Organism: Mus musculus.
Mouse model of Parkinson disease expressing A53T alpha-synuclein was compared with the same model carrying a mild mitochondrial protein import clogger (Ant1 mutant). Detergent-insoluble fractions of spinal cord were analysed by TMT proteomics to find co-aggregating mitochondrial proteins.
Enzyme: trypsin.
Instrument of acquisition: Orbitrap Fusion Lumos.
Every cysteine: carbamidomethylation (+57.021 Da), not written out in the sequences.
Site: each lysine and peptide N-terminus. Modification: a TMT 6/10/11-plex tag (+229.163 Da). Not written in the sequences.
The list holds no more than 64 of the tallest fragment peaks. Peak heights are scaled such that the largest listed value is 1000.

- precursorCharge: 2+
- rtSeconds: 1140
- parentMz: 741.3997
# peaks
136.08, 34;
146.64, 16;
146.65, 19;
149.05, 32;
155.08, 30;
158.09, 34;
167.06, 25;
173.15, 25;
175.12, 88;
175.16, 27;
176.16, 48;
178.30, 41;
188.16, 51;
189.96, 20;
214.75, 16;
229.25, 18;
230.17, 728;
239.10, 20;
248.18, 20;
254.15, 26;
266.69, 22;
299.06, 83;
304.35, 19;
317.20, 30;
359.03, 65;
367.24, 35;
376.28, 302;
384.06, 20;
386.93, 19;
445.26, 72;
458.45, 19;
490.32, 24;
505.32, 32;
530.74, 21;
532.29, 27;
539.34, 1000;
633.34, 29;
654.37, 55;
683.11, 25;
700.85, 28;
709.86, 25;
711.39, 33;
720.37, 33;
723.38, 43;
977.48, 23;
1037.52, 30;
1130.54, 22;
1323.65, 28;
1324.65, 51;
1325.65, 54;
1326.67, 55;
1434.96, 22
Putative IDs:
1. SQSTSEQEK | firm, 99%
Mods: only the fixed ones
Formula: C55[13C]8H106N14[15N]2O24
Calculated mass: 1480.7775 Da
Mass error: +5.0 ppm
Backbone bonds with an ion: 7 of 8
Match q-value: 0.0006
Protein's organism: Mus musculus
Order taken from the database: E6-Q7
Fragment ions:
intact tag: 230.17
b1: 317.20
y1: 376.28
b2: 445.26
y2: 505.32
b3: 532.29
b4: 633.34
b5: 720.37
b7: 977.48
y7: 1037.52